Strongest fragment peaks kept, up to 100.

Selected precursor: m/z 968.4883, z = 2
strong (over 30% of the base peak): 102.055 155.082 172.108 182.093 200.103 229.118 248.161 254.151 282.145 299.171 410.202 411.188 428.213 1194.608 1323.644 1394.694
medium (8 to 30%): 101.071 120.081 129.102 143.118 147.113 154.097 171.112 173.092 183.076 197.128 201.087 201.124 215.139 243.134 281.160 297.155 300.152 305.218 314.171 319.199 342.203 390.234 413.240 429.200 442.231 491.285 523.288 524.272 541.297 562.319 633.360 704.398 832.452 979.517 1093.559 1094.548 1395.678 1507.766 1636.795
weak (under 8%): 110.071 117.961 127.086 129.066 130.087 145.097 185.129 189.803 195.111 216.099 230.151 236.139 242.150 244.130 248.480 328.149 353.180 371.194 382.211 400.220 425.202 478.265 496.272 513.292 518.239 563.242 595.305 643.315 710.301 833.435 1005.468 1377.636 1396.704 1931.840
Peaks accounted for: 147.113 is y1 | 248.161 is y2 | 319.199 is y3 | 390.234 is y4 | 491.285 is y5 | 562.319 is y6 | 633.360 is y7 | 704.398 is y8 | 832.452 is y9 | 979.517 is y10 | 1093.559 is y11 | 1194.608 is y12 | 1323.644 is y13 | 1394.694 is y14 | 1507.766 is y15 | 1636.795 is y16 | 200.103 is b2 | 299.171 is b3 | 428.213 is b4 | 541.297 is b5 | 129.102 is y1-H2O | 130.087 is y1-NH3 | 230.151 is y2-H2O | 182.093 is b2-H2O | 183.076 is b2-NH3 | 281.160 is b3-H2O | 282.145 is b3-NH3 | 410.202 is b4-H2O | 411.188 is b4-NH3 | 523.288 is b5-H2O | 524.272 is b5-NH3 | 595.305 is b6-NH3 | 101.071 is a1 | 172.108 is a2 | 400.220 is a4 | 143.118 is AV-CO internal | 145.097 is AT-CO internal | 155.082 is AT-H2O internal | 171.112 is AV internal | 173.092 is AT internal | 185.129 is IA internal | 201.087 is AE internal | 201.124 is VE-CO internal | 215.139 is EI-CO internal | 216.099 is TN internal | 229.118 is VE internal | 243.134 is EI internal | 244.130 is AAT internal | 314.171 is EIA internal | 342.203 is VEI internal | 413.240 is AVEI internal | 102.055 is immonium E | 120.081 is immonium F
Call: QAVEIAETNFQAAATAATK at M+1, probability 90%
Modifications: none
Formula: C83H135N23O30
Matched intensity: 82%
Backbone bonds with an ion: 17 of 18
Precursor neutral mass: 1934.962 Da (M+1 peak)
Order taken from the database: Q1-A2

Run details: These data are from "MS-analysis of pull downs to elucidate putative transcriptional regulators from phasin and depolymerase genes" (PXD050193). Source species: Cupriavidus necator H16. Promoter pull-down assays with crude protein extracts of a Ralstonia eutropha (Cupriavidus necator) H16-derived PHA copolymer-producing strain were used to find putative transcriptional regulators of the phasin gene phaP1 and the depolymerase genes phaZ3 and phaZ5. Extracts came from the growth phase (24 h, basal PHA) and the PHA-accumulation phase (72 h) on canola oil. Sample conditions: strain: Re2058/pCB113 (derived from H16); material: promoter pull-down eluate from crude protein extract; medium: mineral salts medium with canola oil and urea; treatment: promoter DNA pull-down. Digest: trypsin. Source instrument: Q Exactive HF. Charge deconvolution was applied to those fragments whose charge was readable.